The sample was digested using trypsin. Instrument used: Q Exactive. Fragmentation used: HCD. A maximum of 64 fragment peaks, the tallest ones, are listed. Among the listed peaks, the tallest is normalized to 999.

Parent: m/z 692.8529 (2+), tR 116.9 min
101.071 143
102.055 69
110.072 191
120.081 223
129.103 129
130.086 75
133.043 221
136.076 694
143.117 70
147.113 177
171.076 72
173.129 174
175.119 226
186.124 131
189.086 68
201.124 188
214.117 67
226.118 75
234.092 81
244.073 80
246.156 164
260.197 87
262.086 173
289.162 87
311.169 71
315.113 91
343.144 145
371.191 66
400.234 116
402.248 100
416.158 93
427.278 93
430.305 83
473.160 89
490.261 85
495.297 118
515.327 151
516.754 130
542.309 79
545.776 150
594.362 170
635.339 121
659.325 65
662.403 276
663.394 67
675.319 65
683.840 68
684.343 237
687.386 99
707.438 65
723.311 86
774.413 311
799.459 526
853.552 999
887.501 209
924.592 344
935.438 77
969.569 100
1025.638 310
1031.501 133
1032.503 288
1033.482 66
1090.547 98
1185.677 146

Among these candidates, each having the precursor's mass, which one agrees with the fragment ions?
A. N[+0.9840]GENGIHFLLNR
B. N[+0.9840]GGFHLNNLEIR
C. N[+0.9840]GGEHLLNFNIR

N[+0.9840]GENGIHFLLNR, labeled A. Matched fragment ions of the b and y series: 12 for A, 2 for B and 3 for C.

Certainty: near certain, 99%
Peak annotations: 799.459 -> y6 | 662.403 -> y5 | 684.343 -> precursor-17^2 | 175.119 -> y1 | 120.081 -> imm(F) | 110.072 -> imm(H) | 515.327 -> y4 | 635.339 -> y11^2 | 400.234 -> y6^2 | 402.248 -> y3 | 969.569 -> y8 | 473.160 -> b5 | 289.162 -> y2 | 723.311 -> b7 | 542.309 -> y9^2 | 102.055 -> imm(E) | 683.840 -> precursor-18^2